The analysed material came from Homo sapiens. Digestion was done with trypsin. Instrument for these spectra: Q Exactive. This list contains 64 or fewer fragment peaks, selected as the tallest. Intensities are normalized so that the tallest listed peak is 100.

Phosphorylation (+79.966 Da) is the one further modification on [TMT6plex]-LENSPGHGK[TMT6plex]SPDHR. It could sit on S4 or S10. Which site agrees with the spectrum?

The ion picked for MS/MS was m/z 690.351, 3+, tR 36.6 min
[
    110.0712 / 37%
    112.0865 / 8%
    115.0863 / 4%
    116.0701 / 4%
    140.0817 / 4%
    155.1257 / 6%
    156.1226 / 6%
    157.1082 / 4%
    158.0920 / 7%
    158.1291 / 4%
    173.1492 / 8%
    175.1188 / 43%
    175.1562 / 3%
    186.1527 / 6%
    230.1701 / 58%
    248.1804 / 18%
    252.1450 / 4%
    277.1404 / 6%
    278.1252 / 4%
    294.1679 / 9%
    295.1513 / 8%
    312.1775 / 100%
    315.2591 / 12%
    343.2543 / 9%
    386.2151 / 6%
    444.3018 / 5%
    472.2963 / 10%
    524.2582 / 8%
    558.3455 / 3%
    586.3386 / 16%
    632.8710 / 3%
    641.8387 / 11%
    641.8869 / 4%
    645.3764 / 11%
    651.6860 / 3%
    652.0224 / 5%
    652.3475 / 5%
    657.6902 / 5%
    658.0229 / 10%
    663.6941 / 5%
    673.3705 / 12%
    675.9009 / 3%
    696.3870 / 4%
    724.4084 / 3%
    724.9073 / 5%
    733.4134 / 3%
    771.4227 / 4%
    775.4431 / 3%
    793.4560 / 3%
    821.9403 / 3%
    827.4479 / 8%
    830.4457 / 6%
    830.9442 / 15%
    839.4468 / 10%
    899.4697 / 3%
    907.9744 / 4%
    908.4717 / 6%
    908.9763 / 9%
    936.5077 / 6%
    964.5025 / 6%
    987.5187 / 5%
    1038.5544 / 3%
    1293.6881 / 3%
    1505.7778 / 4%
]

The modification sits at S10, so the peptide is [TMT6plex]-LENSPGHGK[TMT6plex]S[Phospho]PDHR. Localization to S10 is in line with b4 at 673.3705, b6 at 827.4479 and b7 at 964.5025; localization to S4 is not.

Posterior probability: 99%
Assignments: {"y1": 175.1188, "y2": 312.1775, "y4": 524.2582, "b1": 343.2543, "b2": 472.2963, "b3": 586.3386, "b4": 673.3705, "b6": 827.4479, "b7": 964.5025, "y1-H2O": 157.1082, "y1-NH3": 158.0920, "y2-H2O": 294.1679, "y2-NH3": 295.1513, "b10-H3PO4++": 724.4084, "b12-H3PO4++": 830.4457, "a1": 315.2591, "a2": 444.3018, "a3": 558.3455, "a4": 645.3764, "a7": 936.5077, "p-H3PO4+++": 657.6902, "imm. H": 110.0712, "imm. R-NH3": 112.0865, "intact tag": 230.1701, "p-H3PO4+++ 13C": 658.0229, "b10-H3PO4++ 13C": 724.9073}